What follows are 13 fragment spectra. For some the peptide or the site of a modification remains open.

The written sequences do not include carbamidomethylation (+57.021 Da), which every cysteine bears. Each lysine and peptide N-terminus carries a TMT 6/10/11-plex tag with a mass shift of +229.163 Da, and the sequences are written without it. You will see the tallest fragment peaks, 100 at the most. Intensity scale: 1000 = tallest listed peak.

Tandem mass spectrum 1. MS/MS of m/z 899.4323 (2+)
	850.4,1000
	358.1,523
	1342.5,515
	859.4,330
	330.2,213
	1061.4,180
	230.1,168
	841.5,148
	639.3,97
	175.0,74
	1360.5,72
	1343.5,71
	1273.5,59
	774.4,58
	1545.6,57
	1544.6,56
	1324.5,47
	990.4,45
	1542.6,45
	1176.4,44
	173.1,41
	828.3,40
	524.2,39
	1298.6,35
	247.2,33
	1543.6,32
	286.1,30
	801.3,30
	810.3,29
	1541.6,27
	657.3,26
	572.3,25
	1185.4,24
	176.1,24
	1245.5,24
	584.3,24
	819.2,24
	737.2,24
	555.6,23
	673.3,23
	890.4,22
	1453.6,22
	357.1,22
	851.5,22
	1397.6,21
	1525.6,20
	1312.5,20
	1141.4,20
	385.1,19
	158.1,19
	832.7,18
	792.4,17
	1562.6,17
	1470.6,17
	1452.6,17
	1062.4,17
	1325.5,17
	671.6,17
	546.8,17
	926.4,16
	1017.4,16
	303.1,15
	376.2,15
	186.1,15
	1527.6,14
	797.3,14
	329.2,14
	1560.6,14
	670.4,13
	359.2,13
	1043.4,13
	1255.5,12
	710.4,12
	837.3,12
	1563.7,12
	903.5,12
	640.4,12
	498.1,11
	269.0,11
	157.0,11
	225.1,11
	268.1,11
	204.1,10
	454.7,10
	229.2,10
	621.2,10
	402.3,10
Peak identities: 175.0 y1 +R, 303.1 y2 +Q, 572.3 y5 +GLV, 673.3 y6 +T, 774.4 y7 +T, 990.4 y9 +SE, 1061.4 y10 +A, 1176.4 y11 +D, 358.1 b1 +Q, 737.2 b4 +PS[+79.9663]D, 286.1 y2-NH3, 1245.5 y12-H3PO4, 1342.5 y13-H3PO4, 524.2 b3-H3PO4, 639.3 b4-H3PO4, 710.4 b5-H3PO4, 797.3 b6-H3PO4, 926.4 b7-H3PO4, 1185.4 b10-H3PO4, 1298.6 b11-H3PO4, 1397.6 b12-H3PO4, 1525.6 b13-H3PO4, 330.2 a1, 850.4 precursor-H3PO4²⁺, 890.4 precursor-H2O²⁺, 359.2 b1 iso1, 640.4 b4-H3PO4 iso1, 1062.4 y10 iso1
Top candidate: QPS[+79.9663]DASETTGLVQR - 90% or QPSDAS[+79.9663]ETTGLVQR - 10%
The fragments leave the site open.
Chemical formula: C68[13C]4H122N20[15N]O30P
Precursor error: -0.5 ppm
Species: Homo sapiens

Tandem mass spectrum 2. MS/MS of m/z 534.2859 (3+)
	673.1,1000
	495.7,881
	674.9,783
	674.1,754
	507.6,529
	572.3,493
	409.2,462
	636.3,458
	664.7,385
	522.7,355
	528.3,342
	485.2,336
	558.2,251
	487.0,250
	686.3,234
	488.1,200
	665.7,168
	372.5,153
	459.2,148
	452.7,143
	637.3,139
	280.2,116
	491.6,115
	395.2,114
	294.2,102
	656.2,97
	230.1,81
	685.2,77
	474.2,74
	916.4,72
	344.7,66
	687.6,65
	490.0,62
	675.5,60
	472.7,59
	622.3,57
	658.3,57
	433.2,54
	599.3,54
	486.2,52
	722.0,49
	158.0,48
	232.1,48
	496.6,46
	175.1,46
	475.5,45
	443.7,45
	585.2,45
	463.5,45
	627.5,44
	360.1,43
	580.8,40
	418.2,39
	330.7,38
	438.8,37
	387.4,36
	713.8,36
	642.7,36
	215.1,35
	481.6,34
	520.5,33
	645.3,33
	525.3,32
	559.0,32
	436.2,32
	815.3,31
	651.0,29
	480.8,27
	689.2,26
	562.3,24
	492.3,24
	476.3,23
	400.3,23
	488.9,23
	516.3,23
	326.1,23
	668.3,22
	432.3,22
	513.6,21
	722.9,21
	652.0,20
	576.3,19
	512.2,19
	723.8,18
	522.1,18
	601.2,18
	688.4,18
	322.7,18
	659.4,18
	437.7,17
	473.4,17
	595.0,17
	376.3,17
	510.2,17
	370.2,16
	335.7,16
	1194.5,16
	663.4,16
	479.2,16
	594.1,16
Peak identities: 175.1 y1 +R, 232.1 y2 +G, 360.1 y3 +Q, 459.2 y4 +V, 230.1 y4²⁺, 507.6 y9²⁺, 294.2 b1²⁺ +K, 409.2 b3²⁺ +TE, 452.7 b4²⁺ +S, 713.8 b9²⁺, 215.1 y2-NH3, 599.3 y6-H3PO4, 686.3 y7-H3PO4, 916.4 y9-H3PO4, 522.7 b6-H3PO4²⁺, 636.3 b8-H3PO4²⁺
Top candidate: KTESAS[+79.9663]VQGR - 99%
Chemical formula: C58[13C]8H116N17[15N]2O24P
Precursor error: -1.8 ppm
Species: Homo sapiens

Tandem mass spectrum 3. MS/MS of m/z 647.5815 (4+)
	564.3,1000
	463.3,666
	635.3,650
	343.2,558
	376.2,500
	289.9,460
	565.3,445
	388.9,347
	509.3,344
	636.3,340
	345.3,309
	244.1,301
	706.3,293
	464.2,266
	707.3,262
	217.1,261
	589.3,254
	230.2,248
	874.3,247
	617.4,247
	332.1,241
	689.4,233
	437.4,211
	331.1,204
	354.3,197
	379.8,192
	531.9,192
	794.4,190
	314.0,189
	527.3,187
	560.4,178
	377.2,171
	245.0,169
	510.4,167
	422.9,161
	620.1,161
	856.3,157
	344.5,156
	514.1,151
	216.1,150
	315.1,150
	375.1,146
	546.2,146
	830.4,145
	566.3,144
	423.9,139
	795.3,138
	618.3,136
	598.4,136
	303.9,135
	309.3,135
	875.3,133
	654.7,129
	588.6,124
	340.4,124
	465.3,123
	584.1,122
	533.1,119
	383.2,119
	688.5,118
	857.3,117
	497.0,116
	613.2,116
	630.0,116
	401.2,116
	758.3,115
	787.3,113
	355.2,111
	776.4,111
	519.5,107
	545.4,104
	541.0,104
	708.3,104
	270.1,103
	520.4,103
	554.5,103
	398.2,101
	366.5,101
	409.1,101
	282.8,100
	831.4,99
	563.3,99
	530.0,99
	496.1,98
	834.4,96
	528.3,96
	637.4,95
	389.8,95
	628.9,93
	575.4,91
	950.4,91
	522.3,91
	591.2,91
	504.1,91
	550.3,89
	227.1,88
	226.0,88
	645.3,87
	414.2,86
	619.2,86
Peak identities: 376.2 y1 +K, 463.3 y2 +S, 564.3 y3 +T, 635.3 y4 +A, 706.3 y5 +A, 834.4 y6 +Q, 343.2 b1 +L, 527.3 b3 +PS, 509.3 b3-H2O, 794.4 b6-H3PO4, 874.3 b6-H2O, 377.2 y1 iso1, 464.2 y2 iso1, 565.3 y3 iso1, 636.3 y4 iso1, 875.3 b6-H2O iso1
Top candidate: LPSPTS[+79.9663]PFSSLSQDQAATSK - 40% or LPS[+79.9663]PTSPFSSLSQDQAATSK - 25% or LPSPT[+79.9663]SPFSSLSQDQAATSK - 15%
The fragments leave the site open.

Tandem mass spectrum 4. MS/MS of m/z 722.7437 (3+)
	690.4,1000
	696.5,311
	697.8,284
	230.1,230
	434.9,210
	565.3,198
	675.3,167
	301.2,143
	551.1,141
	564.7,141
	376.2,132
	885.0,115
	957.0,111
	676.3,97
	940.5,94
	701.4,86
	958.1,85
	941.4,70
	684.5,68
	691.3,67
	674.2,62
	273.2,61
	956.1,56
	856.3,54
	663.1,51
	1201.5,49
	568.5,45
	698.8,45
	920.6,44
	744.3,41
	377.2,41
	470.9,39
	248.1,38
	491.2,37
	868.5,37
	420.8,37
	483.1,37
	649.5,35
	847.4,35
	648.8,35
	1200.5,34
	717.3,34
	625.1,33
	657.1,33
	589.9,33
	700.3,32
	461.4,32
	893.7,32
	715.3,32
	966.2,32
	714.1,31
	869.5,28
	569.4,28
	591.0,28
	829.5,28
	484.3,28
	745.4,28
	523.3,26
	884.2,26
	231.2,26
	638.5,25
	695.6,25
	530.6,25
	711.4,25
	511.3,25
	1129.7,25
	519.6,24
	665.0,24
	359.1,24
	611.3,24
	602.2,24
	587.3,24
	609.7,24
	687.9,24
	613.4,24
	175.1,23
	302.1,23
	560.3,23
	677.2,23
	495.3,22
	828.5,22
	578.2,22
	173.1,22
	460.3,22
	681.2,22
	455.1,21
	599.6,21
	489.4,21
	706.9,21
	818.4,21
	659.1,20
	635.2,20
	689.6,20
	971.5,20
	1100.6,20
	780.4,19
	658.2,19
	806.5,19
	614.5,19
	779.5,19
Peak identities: 376.2 y1 +K, 491.2 y2 +D, 578.2 y3 +S, 675.3 y4 +P, 1201.5 y8, 885.0 y11²⁺ +LKP, 301.2 b1 +A, 511.3 b3 +PL, 868.5 b4 +K, 434.9 b4²⁺, 565.3 b6²⁺ +PY, 940.5 y7-H3PO4, 697.8 b9-H3PO4²⁺, 273.2 a1, 690.4 precursor-H3PO4³⁺, 377.2 y1 iso1
Top candidate: APLKPYPVS[+79.9663]PSDK - 99%
Chemical formula: C89[13C]12H164N18[15N]3O28P
Precursor error: -0.6 ppm
Species: Homo sapiens

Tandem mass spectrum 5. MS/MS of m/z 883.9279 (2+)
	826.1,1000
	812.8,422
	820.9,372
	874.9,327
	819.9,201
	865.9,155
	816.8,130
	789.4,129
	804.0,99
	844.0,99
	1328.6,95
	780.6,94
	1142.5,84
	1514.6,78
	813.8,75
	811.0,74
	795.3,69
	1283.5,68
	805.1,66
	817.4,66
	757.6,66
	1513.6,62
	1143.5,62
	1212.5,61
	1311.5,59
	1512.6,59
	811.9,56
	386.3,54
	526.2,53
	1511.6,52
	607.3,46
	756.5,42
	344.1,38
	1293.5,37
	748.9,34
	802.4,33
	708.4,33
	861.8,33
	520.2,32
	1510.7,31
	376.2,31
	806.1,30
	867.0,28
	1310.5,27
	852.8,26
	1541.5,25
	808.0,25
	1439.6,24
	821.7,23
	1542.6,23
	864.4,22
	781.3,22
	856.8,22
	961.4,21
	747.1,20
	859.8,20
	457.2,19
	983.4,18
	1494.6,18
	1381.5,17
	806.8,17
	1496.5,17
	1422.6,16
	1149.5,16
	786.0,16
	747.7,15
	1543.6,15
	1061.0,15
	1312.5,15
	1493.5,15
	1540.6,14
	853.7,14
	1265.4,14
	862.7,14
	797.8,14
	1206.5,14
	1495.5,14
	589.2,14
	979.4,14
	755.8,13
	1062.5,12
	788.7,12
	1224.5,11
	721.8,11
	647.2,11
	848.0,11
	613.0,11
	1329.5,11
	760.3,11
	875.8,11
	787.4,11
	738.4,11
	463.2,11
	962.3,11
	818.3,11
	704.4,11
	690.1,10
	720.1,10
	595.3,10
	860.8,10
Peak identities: 376.2 y1 +K, 520.2 y3 +GS, 607.3 y4 +S, 708.4 y5 +T, 1310.5 y10, 386.3 b1 +R, 864.4 y7-H3PO4, 1212.5 y10-H3PO4, 1283.5 y11-H3PO4, 526.2 b3-H2O, 961.4 b7-H3PO4, 1142.5 b8-H2O, 874.9 precursor-H2O²⁺, 962.3 b7-H3PO4 iso1
Top candidate: RASCTS[+79.9663]STSGSK - 65% or RASCTSS[+79.9663]TSGSK - 10% or RAS[+79.9663]CTSSTSGSK - 10% or RASCTSST[+79.9663]SGSK - 10%
The fragments leave the site open.
Species: Homo sapiens

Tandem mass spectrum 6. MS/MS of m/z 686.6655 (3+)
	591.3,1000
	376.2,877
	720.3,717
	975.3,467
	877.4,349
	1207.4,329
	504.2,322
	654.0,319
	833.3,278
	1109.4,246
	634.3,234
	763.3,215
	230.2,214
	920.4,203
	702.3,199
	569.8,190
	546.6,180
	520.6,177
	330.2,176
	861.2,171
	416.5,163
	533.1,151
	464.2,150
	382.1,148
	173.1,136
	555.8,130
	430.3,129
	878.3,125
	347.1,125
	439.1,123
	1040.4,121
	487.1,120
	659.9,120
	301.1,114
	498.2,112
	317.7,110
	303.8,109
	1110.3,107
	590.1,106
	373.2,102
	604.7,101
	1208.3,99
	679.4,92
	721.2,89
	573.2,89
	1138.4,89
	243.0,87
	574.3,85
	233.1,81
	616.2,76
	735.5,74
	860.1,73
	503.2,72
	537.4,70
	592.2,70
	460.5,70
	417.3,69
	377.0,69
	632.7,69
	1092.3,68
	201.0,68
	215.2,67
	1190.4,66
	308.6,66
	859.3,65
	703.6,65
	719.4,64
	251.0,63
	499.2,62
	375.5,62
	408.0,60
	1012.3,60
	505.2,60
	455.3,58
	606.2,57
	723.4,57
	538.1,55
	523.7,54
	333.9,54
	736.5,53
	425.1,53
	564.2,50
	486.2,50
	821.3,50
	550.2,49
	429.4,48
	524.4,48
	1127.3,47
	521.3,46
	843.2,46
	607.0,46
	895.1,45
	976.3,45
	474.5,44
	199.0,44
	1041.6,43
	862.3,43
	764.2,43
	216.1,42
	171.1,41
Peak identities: 376.2 y1 +K, 504.2 y2 +Q, 591.3 y3 +S, 720.3 y4 +E, 833.3 y5 +L, 920.4 y6 +S, 301.1 b1 +A, 464.2 b2 +Y, 861.2 b5 +S[+79.9663]TE, 975.3 b6 +N, 1138.4 b7 +Y, 569.8 b7²⁺, 486.2 y2-H2O, 573.2 y3-H2O, 702.3 y4-H2O, 634.3 b4-H3PO4, 763.3 b5-H3PO4, 843.2 b5-H2O, 877.4 b6-H3PO4, 439.1 b6-H3PO4²⁺, 1040.4 b7-H3PO4, 520.6 b7-H3PO4²⁺, 1127.3 b8-H3PO4, 1207.4 b8-H2O, 564.2 b8-H3PO4²⁺, 533.1 b3-H3PO4 or y7-H2O²⁺, 654.0 precursor-H3PO4³⁺, 377.0 y1 iso1, 505.2 y2 iso1, 592.2 y3 iso1, 721.2 y4 iso1, 764.2 b5-H3PO4 iso1, 862.3 b5 iso1, 878.3 b6-H3PO4 iso1, 976.3 b6 iso1, 1208.3 b8-H2O iso1
Top candidate: AYS[+79.9663]TENYSLESQK - 95% or AYST[+79.9663]ENYSLESQK - 5%
The fragments leave the site open.
Chemical formula: C81[13C]8H139N18[15N]2O33P
Precursor error: -0.7 ppm
Species: Homo sapiens

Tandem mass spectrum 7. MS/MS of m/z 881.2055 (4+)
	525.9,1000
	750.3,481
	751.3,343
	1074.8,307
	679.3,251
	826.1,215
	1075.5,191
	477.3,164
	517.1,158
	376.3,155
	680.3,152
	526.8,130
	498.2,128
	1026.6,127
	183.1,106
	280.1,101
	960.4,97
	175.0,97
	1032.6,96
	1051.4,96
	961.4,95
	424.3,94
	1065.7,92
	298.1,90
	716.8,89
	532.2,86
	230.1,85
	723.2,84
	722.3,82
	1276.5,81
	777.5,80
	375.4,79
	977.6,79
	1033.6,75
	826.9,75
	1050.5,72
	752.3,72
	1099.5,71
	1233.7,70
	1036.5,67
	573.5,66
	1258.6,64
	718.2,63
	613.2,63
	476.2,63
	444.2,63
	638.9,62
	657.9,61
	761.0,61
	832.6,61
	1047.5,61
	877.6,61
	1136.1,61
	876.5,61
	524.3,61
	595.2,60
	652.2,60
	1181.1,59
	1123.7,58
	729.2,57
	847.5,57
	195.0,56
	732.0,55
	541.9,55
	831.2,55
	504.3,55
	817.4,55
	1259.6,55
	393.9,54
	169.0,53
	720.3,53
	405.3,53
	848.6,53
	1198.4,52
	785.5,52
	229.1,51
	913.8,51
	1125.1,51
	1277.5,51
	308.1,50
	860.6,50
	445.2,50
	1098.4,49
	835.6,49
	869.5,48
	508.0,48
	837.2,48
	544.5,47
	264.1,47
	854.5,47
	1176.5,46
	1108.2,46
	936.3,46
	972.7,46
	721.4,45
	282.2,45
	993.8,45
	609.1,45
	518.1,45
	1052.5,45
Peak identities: 175.0 y1 +R, 444.2 y3 +LR, 280.1 y4²⁺ +D, 477.3 y8²⁺, 1050.5 y9 +P, 525.9 y9²⁺, 826.1 y15²⁺, 1075.5 y19²⁺, 1123.7 y20²⁺ +P, 532.2 b4, 679.3 b5 +F, 750.3 b6 +A, 847.5 b7 +P, 424.3 b7²⁺, 960.4 b8 +I, 1047.5 b9 +S, 1276.5 b11 +QT, 860.6 y16-H3PO4²⁺, 977.6 y18-H3PO4²⁺, 1125.1 y21-H3PO4²⁺, 1258.6 b11-H2O, 722.3 a6, 1026.6 y18²⁺ or y28³⁺, 1032.6 y9-H2O or b19-H3PO4²⁺, 1277.5 b11 iso1
Top candidate: ASGSFAPISQTPPSFS[+79.9663]PPPPLVPPAPEDLRR - 85% or ASGSFAPISQTPPS[+79.9663]FSPPPPLVPPAPEDLRR - 15%
The fragments leave the site open.
Chemical formula: C155[13C]4H247N39[15N]O48P
Precursor error: -0.8 ppm
Species: Homo sapiens

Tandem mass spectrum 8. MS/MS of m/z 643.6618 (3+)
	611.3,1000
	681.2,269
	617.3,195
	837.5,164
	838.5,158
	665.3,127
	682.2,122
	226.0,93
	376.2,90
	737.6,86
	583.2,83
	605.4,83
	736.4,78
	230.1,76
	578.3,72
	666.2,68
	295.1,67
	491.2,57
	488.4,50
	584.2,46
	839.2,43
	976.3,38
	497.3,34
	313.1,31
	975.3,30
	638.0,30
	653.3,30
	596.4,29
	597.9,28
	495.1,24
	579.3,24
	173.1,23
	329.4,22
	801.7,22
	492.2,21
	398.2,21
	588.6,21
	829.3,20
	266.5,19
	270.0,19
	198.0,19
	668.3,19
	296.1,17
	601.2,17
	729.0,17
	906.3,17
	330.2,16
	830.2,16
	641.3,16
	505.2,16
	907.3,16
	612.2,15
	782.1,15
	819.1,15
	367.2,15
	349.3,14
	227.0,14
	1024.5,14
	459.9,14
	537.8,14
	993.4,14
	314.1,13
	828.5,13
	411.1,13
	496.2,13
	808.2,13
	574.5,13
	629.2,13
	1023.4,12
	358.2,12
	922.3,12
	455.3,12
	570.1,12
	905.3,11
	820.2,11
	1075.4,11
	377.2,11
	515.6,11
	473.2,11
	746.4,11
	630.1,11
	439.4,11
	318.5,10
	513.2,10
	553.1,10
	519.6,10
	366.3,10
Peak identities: 376.2 y1 +K, 491.2 y2 +D, 578.3 y3 +S, 665.3 y4 +S, 736.4 y5 +A, 837.5 y6 +T, 681.2 b4, 497.3 b7²⁺ +PQS, 398.2 b2-H3PO4, 583.2 b4-H3PO4, 975.3 b7-H2O, 488.4 b7-H2O²⁺, 653.3 a4, 611.3 precursor-H3PO4³⁺, 377.2 y1 iso1, 492.2 y2 iso1, 579.3 y3 iso1, 666.2 y4 iso1, 682.2 b4 iso1
Top candidate: VS[+79.9663]GQPQSVTASSDK - 99%
Chemical formula: C72[13C]8H136N19[15N]2O31P
Precursor error: -1.1 ppm
Species: Homo sapiens

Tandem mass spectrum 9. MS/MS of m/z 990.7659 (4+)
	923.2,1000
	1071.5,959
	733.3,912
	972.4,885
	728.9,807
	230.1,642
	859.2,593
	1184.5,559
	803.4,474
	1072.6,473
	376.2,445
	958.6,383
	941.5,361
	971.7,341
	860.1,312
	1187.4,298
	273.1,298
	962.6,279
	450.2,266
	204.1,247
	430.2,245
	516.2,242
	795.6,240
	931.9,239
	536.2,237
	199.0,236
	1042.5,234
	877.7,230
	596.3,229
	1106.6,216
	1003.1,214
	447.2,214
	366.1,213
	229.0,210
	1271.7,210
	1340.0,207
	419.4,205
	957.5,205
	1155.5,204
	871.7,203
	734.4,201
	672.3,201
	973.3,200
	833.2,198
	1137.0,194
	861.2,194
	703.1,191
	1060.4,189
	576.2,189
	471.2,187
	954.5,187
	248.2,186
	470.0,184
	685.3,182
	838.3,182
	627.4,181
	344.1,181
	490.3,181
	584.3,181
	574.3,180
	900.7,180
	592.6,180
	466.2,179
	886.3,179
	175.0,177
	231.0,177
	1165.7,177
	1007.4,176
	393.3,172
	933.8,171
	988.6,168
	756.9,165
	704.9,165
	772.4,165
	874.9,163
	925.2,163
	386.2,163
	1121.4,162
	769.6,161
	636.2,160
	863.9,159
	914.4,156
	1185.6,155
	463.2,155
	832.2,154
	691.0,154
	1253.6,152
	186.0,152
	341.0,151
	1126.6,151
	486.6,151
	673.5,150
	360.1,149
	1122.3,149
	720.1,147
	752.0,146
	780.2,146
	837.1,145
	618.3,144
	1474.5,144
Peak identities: 376.2 y1 +K, 490.3 y3 +GG, 803.4 y6 +PSE, 1007.4 y16²⁺, 972.4 b7, 1071.5 b8 +V, 1184.5 b9 +I, 1271.7 b10 +S, 728.9 b12²⁺ +NA, 958.6 y16-H3PO4²⁺, 954.5 b7-H2O, 1253.6 b10-H2O, 859.2 y21³⁺ or b6, 923.2 y15-H3PO4²⁺ or y14²⁺, 973.3 b7 iso1, 1072.6 b8 iso1, 1185.6 b9 iso1
Top candidate: VQETGDIVISNAYVDLAPTSGTSAKT[+79.9663]PSEGGK - 60% or VQETGDIVISNAYVDLAPTSGTS[+79.9663]AKTPSEGGK - 20% or VQETGDIVISNAYVDLAPTSGT[+79.9663]SAKTPSEGGK - 5% or VQETGDIVISNAYVDLAPTS[+79.9663]GTSAKTPSEGGK - 5%
The fragments leave the site open.
Species: Homo sapiens

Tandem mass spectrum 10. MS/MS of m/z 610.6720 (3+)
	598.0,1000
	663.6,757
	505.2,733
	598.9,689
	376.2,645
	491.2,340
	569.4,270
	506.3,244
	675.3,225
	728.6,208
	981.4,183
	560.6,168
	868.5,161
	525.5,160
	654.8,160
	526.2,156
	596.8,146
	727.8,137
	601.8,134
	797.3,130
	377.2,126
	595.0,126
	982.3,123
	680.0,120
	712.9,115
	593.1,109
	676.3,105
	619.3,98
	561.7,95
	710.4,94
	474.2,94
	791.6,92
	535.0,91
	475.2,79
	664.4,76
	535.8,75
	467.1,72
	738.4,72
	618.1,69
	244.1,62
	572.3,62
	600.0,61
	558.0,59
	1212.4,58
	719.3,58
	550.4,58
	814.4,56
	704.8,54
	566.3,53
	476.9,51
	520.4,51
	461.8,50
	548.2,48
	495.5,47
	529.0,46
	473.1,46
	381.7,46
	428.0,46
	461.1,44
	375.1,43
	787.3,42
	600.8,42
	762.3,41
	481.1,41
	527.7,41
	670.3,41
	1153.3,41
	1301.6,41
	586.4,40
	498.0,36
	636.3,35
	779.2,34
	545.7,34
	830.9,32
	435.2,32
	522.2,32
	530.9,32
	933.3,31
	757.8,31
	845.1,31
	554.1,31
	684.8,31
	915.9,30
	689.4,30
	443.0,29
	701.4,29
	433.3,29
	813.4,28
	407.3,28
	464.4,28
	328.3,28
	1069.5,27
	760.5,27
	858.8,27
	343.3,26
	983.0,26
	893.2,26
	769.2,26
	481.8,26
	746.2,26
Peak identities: 376.2 y1 +K, 505.2 y2 +E, 675.3 y4 +GL, 481.8 y7²⁺ +LSS, 797.3 b5, 981.4 b7 +AL, 491.2 b7²⁺, 535.0 b8²⁺ +S, 663.6 b11²⁺ +SGL, 727.8 b12²⁺ +E, 569.4 b9-H2O²⁺, 598.0 b10-H2O²⁺, 526.2 b8-H2O²⁺ or b8-NH3²⁺, 377.2 y1 iso1, 506.3 y2 iso1, 676.3 y4 iso1, 982.3 b7 iso1
Top candidate: SS[+79.9663]LSIALSSGLEK - 50% or SSLS[+79.9663]IALSSGLEK - 30% or S[+79.9663]SLSIALSSGLEK - 20%
The fragments leave the site open.
Species: Homo sapiens

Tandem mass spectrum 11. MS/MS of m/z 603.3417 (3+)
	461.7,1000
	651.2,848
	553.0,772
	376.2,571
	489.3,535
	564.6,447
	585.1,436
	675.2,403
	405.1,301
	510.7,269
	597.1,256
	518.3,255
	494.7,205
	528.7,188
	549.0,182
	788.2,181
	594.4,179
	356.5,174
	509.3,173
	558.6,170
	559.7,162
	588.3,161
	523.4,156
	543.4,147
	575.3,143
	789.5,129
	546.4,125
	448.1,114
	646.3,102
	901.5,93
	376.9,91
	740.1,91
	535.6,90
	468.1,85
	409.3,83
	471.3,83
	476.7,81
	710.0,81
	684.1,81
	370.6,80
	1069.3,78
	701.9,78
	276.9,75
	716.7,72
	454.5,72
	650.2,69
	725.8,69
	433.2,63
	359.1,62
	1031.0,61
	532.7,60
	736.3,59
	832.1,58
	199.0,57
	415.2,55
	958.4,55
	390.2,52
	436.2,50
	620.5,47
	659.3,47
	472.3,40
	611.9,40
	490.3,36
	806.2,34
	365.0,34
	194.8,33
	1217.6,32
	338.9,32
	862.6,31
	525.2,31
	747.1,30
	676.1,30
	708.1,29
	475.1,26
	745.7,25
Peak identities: 376.2 y1 +K, 489.3 y2 +L, 588.3 y3 +V, 675.2 y4 +S, 901.5 y6 +IL, 370.6 b4²⁺, 510.7 b6²⁺ +S[+79.9663]I, 471.3 y2-H2O, 594.4 y8-H2O²⁺, 405.1 b5-H3PO4²⁺, 461.7 b6-H3PO4²⁺, 518.3 b7-H3PO4²⁺, 651.2 b9-H2O²⁺, 575.3 a3, 490.3 y2 iso1, 676.1 y4 iso1
Top candidate: EPFHS[+79.9663]ILSVLK - 99%
Chemical formula: C76[13C]8H137N16[15N]2O23P
Precursor error: -1.0 ppm
Species: Homo sapiens

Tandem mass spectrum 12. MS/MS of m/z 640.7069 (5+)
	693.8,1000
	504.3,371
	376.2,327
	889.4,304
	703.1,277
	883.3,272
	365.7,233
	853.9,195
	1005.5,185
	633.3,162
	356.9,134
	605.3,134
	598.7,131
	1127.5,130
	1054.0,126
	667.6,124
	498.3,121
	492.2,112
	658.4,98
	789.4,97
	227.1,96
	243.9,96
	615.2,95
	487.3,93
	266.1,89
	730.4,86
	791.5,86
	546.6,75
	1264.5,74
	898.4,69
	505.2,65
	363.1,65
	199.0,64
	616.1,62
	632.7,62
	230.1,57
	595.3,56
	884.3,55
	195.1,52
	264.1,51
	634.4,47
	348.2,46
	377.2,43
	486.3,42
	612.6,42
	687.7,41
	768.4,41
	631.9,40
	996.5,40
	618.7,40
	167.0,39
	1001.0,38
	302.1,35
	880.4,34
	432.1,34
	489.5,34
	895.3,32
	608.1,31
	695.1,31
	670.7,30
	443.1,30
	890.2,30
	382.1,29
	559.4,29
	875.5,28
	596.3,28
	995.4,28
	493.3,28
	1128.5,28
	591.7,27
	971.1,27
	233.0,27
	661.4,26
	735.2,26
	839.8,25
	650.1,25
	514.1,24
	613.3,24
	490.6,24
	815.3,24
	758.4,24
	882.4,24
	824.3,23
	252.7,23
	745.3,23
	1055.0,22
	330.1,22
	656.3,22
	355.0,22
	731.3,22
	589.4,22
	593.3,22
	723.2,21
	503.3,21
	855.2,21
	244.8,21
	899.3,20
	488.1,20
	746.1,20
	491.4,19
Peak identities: 376.2 y1 +K, 504.3 y2 +Q, 633.3 y3 +E, 730.4 y4 +P, 365.7 y4²⁺, 898.4 y6 +PA, 995.4 y7 +P, 498.3 y7²⁺, 492.2 b2 +FD, 605.3 b3 +I, 768.4 b4 +Y, 883.3 b5 +D, 1127.5 b7 +PF, 1264.5 b8 +H, 789.4 b11²⁺ +PTD, 853.9 b12²⁺ +E, 889.4 b13²⁺ +A, 486.3 y2-H2O, 487.3 y2-NH3, 615.2 y3-H2O, 1005.5 b15-H3PO4²⁺, 1054.0 b16-H3PO4²⁺, 488.1 y2-NH3 iso1, 493.3 b2 iso1, 505.2 y2 iso1, 634.4 y3 iso1, 731.3 y4 iso1, 884.3 b5 iso1, 899.3 y6 iso1, 1128.5 b7 iso1
Top candidate: FDIYDPFHPTDEAYS[+79.9663]PPPAPEQK - 99%
Chemical formula: C140[13C]8H210N29[15N]2O46P
Precursor error: -0.4 ppm
Species: Homo sapiens

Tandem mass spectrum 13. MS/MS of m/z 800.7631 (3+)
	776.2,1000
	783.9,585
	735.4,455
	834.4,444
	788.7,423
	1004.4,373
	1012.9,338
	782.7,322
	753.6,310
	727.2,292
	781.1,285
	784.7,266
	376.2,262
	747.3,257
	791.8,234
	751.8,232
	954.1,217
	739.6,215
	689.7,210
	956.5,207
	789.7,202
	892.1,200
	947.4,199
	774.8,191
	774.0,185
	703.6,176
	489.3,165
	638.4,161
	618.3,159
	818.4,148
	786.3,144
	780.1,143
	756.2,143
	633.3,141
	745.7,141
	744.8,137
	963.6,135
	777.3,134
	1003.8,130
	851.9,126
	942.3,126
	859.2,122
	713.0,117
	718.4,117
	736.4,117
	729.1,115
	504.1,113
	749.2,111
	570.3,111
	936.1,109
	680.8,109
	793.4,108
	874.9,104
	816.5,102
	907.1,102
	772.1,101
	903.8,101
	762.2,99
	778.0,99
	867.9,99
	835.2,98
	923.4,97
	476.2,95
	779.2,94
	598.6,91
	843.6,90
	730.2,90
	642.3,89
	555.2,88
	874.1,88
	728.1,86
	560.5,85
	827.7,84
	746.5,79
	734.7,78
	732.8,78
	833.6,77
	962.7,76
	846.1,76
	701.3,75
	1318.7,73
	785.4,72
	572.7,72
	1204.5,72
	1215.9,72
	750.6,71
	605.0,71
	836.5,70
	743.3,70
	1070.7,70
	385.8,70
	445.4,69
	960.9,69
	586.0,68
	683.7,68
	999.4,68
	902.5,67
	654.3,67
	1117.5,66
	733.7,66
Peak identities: 376.2 y1 +K, 489.3 y2 +L, 618.3 y3 +E, 747.3 y4 +E, 834.4 y5 +S, 947.4 y6 +I, 1004.4 y7 +G, 1117.5 y8 +L, 756.2 y11²⁺ +LNS[+79.9663], 907.1 y14²⁺ +EAT, 445.4 b6²⁺, 642.3 b9²⁺ +LNS[+79.9663], 727.2 b11²⁺ +LG, 783.9 b12²⁺ +I, 892.1 b14²⁺ +SE, 956.5 b15²⁺ +E, 1012.9 b16²⁺ +L, 633.3 b9-H2O²⁺, 718.4 b11-H2O²⁺, 735.4 b12-H3PO4²⁺, 835.2 y5 iso1
Top candidate: RTTEATLNS[+79.9663]LGISEELK - 80% or RTTEAT[+79.9663]LNSLGISEELK - 15%
The fragments leave the site open.
Species: Homo sapiens

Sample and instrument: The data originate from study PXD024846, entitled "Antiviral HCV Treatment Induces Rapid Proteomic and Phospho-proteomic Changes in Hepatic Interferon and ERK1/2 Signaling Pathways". Sample species: Homo sapiens. The instrument in this experiment was Orbitrap Fusion. Fragment m/z values are accurate only to about 0.5.